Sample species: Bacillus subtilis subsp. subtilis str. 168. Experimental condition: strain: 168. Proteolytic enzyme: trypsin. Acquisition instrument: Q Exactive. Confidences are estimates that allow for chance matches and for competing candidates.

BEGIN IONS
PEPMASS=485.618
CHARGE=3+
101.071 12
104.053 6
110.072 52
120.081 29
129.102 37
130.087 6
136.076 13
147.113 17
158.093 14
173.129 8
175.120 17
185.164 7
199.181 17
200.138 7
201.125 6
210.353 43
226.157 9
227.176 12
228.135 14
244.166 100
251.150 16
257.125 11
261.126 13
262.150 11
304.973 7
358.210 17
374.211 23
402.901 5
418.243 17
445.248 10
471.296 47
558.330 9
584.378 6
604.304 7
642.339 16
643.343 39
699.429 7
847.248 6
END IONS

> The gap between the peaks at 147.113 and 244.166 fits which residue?
For a gap of 97.053, the match is proline (P), with residue mass 97.053.

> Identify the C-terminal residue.
K = lysine.

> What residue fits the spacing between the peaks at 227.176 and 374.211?
The two peaks differ by 147.035; this matches methionine (M) with oxidation, residue mass 147.035.

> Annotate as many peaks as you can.
y1 147.113; y2 244.166; y3 358.210; y4 471.296; y5 584.378; b2 227.176; b3 374.211; b5 558.330; y1-H2O 129.102; y1-NH3 130.087; y2-H2O 226.157; a2 199.181; LM[Oxidation]LA internal 445.248; immonium Q 101.071; immonium M 104.053

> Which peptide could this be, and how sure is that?
ILM[Oxidation]LAAQNILNPK
Match probability: 99%

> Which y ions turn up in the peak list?
y1, y2, y3, y4 and y5.

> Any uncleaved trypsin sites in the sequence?
The peptide contains none.

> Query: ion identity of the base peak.
The signal at m/z 244.166 corresponds to y2, namely the last 2 residues (PK), charge 1+.